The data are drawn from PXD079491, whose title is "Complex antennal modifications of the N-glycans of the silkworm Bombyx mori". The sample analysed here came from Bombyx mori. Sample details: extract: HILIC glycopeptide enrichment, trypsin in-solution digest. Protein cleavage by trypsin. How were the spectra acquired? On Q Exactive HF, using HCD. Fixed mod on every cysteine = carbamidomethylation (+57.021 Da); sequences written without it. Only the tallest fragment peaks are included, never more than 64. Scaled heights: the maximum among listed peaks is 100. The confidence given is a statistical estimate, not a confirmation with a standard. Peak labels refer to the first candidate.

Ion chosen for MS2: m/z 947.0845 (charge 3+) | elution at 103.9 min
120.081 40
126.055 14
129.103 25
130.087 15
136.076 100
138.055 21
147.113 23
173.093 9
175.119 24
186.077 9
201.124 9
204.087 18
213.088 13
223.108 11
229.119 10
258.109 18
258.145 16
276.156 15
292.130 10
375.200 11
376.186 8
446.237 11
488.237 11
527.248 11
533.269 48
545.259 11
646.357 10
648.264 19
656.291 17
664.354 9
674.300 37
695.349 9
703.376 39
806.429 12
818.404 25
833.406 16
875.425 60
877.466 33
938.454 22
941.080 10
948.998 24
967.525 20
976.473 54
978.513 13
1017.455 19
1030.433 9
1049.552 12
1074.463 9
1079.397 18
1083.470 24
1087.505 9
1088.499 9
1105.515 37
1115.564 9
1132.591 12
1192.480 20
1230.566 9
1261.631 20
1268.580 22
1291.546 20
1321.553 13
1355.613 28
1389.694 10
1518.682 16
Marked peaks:
175.119 y1 +R
375.200 y3 +AE
446.237 y4 +A
533.269 y5 +S
646.357 y6 +I
703.376 y7 +G
818.404 y8 +N[+0.9840]
875.425 y9 +G
976.473 y10 +T
1105.515 y11 +E
1268.580 y12 +Y
1355.613 y13 +S
1518.682 y14 +Y
1083.470 y20++
258.109 b2 +QE
545.259 b5 +SSI
674.300 b6 +E
1030.433 b10
1321.553 b12 +YQ
1087.505 y11-H2O
1088.499 y11-NH3
1074.463 y20-H2O++
527.248 b5-H2O
656.291 b6-H2O
941.080 precursor-H2O+++
201.124 internal SI
213.088 internal PD
258.145 internal GIS
292.130 internal YQ
648.264 internal PDGSYQ
136.076 imm Y
Plausible peptides:
#1 QESSIEPDGSYQYSYETGN[+0.9840]GISAAER 99%
Formula: C119H175N31O50
Bond coverage: 17 of 25
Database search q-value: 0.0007
Protein match: Putative cuticle protein (BmorCPR43, C0H6N5)
Residues: 30-55
Species: Bombyx mori
Measured neutral mass: 2838.232 Da